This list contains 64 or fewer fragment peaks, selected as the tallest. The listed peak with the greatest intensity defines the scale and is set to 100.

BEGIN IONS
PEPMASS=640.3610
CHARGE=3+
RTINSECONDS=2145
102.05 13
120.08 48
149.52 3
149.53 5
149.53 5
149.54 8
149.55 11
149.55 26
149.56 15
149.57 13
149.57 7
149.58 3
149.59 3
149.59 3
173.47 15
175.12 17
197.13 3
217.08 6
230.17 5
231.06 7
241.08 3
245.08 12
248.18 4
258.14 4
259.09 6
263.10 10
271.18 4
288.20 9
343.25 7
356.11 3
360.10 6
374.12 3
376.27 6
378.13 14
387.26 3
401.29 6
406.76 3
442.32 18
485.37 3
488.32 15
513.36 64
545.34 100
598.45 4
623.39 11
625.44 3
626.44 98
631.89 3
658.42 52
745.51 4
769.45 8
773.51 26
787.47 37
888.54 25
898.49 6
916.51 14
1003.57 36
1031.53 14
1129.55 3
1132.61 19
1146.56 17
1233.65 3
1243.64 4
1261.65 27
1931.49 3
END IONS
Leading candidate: [TMT6plex]-LVALFDDEEIGSLLR, 99%
Monoisotopic mass: 1918.0614 Da | Explained intensity: 83% | Backbone bonds with an ion: 14 of 14 | Species: Chaetomium thermophilum | Order not fixed by the main ion series: none
Annotated peaks: 102.05 Imm-E | 120.08 Imm-F | 175.12 y1 | 217.08 internal DE-CO | 230.17 intact tag | 231.06 internal DD | 241.08 internal EE-H2O | 245.08 internal DE | 258.14 internal IGS | 259.09 internal EE | 263.10 internal FD | 271.18 y2-NH3 | 288.20 y2 | 343.25 b1 | 356.11 internal DEE-H2O | 360.10 internal DDE | 374.12 internal DEE | 378.13 internal FDD | 401.29 y3 | 442.32 b2 | 485.37 a3 | 488.32 y4 | 513.36 b3 | 545.34 y5 | 598.45 a4 | 626.44 b4 | 658.42 y6 | 745.51 a5 | 769.45 y7-H2O | 773.51 b5 | 787.47 y7 | 888.54 b6 | 898.49 y8-H2O | 916.51 y8 | 1003.57 b7 | 1031.53 y9 | 1132.61 b8 | 1146.56 y10 | 1233.65 a9 | 1243.64 b9-H2O | 1261.65 b9

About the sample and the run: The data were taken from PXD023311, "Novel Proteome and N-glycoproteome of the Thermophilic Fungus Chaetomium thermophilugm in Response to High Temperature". Sample: Thermochaetoides thermophila. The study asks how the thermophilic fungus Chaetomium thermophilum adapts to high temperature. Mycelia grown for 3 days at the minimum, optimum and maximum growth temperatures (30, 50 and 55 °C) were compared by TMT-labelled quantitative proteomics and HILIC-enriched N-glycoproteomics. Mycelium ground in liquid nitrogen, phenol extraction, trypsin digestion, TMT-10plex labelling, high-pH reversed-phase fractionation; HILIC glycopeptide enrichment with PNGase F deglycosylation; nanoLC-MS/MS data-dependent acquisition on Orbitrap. Sample details: strain: CGMCC 3.17990; material: mycelium; medium: CCM medium; time: 3 days growth; temperature: 30, 50 and 55 °C mixed in one TMT set; fraction: 2. The enzyme used for digestion was trypsin. The measurements used Q Exactive Plus as the mass spectrometer and HCD for fragmentation.